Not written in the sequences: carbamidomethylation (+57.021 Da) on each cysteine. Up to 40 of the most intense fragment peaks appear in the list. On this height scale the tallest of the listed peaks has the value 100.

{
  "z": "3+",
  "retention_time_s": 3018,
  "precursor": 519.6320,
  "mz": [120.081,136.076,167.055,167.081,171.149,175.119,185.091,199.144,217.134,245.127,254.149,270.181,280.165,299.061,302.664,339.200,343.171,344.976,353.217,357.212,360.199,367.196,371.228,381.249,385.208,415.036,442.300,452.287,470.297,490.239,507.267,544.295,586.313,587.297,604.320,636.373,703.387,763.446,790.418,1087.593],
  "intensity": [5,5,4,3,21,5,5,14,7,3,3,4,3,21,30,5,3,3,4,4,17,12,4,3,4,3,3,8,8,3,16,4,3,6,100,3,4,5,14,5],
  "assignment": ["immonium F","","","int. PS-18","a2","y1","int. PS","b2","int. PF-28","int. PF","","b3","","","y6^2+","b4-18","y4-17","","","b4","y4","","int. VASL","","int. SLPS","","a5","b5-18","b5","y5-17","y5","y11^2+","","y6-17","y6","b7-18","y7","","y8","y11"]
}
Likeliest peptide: VVASLPSISVPFGGAR
Estimated confidence: 99%
Formula: C71H117N19O20
Precursor mass error: +1.2 ppm
Bonds covered: 10 of 15
Source protein: Zinc finger FYVE domain-containing protein 9 (ZFYVE9, O95405)
Precursor neutral mass: 1555.874 Da
Order taken from the database: P6-I8, G13-A15

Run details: The sample was taken from Homo sapiens. The peptides result from digestion with trypsin. Fragmentation by HCD.